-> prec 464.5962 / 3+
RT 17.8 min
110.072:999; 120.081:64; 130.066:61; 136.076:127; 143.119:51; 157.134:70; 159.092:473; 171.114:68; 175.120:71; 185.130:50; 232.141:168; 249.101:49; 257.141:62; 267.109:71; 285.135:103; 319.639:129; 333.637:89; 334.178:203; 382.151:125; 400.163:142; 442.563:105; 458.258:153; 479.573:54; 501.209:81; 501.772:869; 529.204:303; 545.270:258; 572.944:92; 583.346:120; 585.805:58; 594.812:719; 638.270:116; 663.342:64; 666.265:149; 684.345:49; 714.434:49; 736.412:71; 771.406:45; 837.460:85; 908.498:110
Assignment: LAEAVATSAFQKR (confidence 90%)
Precursor mass error: +7.1 ppm | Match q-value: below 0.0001 | From protein: Peptidase, M16 family, putative (DVU_2379, Q729H2) | Order not shown by the fragments: L1-A2, E3-V5, S8-K12
Assignments:
mz,ion
908.498,y8
837.460,y7
736.412,y6
175.120,y1
157.134,a2
120.081,immonium F
185.130,b2
Probable co-eluting peptide: HFDEHWSTLRPSEGR (4+, m/z 464.23): y2 232.141, b2 285.135, b3 400.163, b4 529.204, y5 545.270, b5 666.265

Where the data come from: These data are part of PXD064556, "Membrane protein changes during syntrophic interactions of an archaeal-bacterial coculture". Species in the dataset: Nitratidesulfovibrio vulgaris str. Hildenborough and Methanococcus maripaludis S2. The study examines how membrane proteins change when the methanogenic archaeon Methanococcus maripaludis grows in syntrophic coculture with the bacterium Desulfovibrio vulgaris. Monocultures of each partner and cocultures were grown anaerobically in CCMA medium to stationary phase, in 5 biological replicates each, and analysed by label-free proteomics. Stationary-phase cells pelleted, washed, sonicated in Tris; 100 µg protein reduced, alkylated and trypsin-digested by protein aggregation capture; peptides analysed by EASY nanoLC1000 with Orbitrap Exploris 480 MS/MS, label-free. Conditions of this sample: material: whole cells; medium: CCMA medium, anaerobic, 37 °C; time: stationary phase. The digesting enzyme was trypsin. Fragment spectra were generated by HCD and measured on Orbitrap Exploris 480.